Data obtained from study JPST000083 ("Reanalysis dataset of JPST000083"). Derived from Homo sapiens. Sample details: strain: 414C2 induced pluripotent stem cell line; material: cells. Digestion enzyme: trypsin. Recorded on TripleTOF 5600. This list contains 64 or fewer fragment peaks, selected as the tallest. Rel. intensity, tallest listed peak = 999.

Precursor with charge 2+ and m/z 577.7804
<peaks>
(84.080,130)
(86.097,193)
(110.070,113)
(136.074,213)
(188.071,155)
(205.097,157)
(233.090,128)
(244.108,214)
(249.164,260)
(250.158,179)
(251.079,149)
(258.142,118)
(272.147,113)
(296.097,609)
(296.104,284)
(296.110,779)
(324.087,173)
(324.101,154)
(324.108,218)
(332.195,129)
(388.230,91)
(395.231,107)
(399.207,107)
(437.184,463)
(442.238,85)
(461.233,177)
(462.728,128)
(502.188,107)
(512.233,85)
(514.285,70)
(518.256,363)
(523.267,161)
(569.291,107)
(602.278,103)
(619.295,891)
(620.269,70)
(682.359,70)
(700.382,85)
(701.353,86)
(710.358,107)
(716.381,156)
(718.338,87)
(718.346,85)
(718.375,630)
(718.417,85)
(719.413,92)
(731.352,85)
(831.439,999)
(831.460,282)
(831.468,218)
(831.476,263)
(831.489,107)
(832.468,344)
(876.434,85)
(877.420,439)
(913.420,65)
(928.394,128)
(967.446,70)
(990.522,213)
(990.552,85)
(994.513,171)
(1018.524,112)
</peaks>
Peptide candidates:
#1 C(cam)YLVTGEGQK (99%)
Matched intensity: 34%; Backbone bonds with an ion: 7 of 9; Order not fixed by the main ion series: G8-K10
Interpreted peaks: imm K-NH3 (84.08); imm L/I (86.10); imm Y (136.07); y2-NH3 (258.14); a2 (296.10); b2 (324.10); y3 (332.20); b3 (437.18); y4 (461.23); y5 (518.26); y6-NH3 (602.28); y6 (619.30); y7-NH3 (701.35); y7 (718.38); y8 (831.46); y9 (994.51)